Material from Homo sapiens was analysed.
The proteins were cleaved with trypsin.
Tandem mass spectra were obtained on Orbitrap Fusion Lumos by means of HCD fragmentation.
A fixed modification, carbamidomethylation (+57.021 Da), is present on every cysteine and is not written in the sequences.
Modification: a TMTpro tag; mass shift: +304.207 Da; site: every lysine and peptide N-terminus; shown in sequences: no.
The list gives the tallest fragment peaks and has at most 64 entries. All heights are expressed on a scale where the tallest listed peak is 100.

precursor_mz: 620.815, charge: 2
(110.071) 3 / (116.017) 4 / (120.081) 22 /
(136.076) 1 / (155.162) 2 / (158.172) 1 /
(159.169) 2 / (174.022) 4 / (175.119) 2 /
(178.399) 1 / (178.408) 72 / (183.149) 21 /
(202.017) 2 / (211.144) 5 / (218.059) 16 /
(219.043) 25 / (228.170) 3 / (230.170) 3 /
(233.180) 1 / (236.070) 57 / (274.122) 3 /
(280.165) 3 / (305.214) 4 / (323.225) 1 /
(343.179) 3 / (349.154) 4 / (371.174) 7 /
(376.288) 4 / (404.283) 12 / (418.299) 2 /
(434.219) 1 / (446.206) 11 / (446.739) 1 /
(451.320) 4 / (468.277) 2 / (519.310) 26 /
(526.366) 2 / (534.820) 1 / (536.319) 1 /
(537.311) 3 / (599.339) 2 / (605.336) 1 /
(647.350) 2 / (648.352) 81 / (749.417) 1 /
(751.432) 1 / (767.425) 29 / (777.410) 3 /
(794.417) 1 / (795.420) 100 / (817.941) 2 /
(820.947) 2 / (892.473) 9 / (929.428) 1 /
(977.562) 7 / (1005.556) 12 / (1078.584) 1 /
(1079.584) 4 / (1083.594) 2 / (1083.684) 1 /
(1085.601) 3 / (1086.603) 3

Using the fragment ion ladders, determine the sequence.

The precursor at m/z 620.815, charge 2+, has a neutral mass of 1239.615 Da.

The y ions, taken from the C-terminus, build up from water plus a proton (19.018):
y2 236.070: +217.052 = a gap consistent with C(+57.02) + G
y3 349.154: +113.084 = L/I
y4 446.206: +97.052 = P
Last y -> MH+ (whole peptide): 794.42 = residues not identified by this step

Beginning at a proton (1.007), read the b ions from the N-terminus:
b1 404.283: +403.276 = V with the terminal +304.21
b2 519.310: +115.027 = D
b3 648.352: +129.042 = E
b4 795.420: +147.068 = F
b5 892.473: +97.053 = P
b6 1005.556: +113.083 = L/I
From the last b ion to the whole peptide (MH+, less water): 217.06 = a gap consistent with C(+57.02) + G

These singly charged ions give only part of the sequence: VDEFPL<gap 217.052>. Mass does not tell L from I, so L stands for either.

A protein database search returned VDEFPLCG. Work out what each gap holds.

217.052 Da is C(cam)G, whose residues add up to 217.052.
Whole peptide: calculated 1239.613 Da, measured 1239.615.

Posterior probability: 99%
Ion assignments: 120.081 -> F immonium, 183.149 -> int(PL-CO), 211.144 -> int(PL), 218.059 -> y2-H2O+, 236.070 -> y2+, 274.122 -> int(LC), 305.214 -> tag ion, 349.154 -> y3+, 371.174 -> int(PLC), 376.288 -> a1+, 404.283 -> b1+, 446.206 -> y4+, 519.310 -> b2+, 648.352 -> b3+, 767.425 -> a4+, 777.410 -> b4-H2O+, 795.420 -> b4+, 892.473 -> b5+, 977.562 -> a6+, 1005.556 -> b6+